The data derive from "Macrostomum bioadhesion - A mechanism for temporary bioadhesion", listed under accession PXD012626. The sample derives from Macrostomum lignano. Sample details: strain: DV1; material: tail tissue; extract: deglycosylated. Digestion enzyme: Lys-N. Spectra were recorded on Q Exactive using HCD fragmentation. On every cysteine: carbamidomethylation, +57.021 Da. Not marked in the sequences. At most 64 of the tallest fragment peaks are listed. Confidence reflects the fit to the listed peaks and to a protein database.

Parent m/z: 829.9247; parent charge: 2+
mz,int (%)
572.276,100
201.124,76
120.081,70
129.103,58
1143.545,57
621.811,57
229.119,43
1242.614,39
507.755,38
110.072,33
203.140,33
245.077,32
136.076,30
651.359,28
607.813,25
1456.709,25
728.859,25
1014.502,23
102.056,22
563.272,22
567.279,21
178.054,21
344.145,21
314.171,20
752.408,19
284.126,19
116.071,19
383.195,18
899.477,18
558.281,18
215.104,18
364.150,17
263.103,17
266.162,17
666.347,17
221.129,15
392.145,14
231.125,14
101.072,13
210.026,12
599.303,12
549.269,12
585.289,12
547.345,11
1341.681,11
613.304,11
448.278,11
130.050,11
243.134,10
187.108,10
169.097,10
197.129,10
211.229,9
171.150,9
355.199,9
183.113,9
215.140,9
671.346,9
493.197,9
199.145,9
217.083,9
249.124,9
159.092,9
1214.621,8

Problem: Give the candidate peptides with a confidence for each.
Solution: KHTGNITFDEVVDIA
Est. probability: 99%

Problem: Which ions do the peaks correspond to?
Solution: 203.14 (y2); 266.16 (b2); 651.36 (b6); 752.41 (b7); 899.48 (b8); 1014.50 (b9); 507.76 (b9^2+); 1143.55 (b10); 572.28 (b10^2+); 1242.61 (b11); 621.81 (b11^2+); 1341.68 (b12); 671.35 (b12^2+); 1456.71 (b13); 728.86 (b13^2+); 563.27 (b10-H2O^2+); 613.30 (b11-NH3^2+); 1214.62 (a11); 171.15 (int VV-CO); 187.11 (int VD-CO); 197.13 (int IT-H2O); 199.15 (int VV); 201.12 (int EV-CO); 215.10 (int VD); 215.14 (int IT); 217.08 (int DE-CO); 221.13 (int TF-CO); 229.12 (int EV); 245.08 (int DE); 249.12 (int TF); 263.10 (int FD); 314.17 (int VVD); 344.15 (int DEV); 364.15 (int TFD); 392.15 (int FDE); 493.20 (int TFDE); 102.06 (E immonium); 110.07 (H immonium); 120.08 (F immonium)

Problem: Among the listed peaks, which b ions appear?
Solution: b2, b6, b7, b8, b9, b10, b11, b12 and b13.

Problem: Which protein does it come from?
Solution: Ribosomal_L11 domain-containing protein (A0A1I8F7Z6), residues 153 to 167 (other genes whose proteins hold it: 4).

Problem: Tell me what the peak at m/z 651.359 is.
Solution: The ion b6 accounts for m/z 651.359: the first 6 residues (KHTGNI), charge 1+.